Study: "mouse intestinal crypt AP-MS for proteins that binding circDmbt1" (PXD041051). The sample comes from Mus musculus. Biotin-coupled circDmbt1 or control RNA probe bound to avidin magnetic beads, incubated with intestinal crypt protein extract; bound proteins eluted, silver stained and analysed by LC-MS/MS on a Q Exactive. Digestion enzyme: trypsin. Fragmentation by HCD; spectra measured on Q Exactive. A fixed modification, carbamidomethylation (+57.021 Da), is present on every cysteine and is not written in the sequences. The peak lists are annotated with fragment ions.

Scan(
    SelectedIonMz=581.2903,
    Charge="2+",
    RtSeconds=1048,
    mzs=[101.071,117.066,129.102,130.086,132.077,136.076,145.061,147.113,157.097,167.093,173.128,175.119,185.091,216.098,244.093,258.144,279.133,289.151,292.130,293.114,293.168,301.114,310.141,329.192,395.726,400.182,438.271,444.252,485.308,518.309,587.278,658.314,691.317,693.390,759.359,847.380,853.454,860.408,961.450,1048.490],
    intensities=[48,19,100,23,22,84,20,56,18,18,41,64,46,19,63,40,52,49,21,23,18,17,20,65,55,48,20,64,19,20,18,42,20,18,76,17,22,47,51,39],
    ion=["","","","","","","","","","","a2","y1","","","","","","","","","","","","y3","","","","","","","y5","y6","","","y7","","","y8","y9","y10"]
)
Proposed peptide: ISTTTAEEPGR, firm, 99%
Chemical formula: C47H80N14O20; Theoretical neutral mass: 1160.5673 Da; Precursor error: -1.1 ppm; Share of listed intensity explained: 29%; Bond coverage: 8 of 10; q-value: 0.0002; Organism: Mus musculus; Measured neutral mass: 1160.566 Da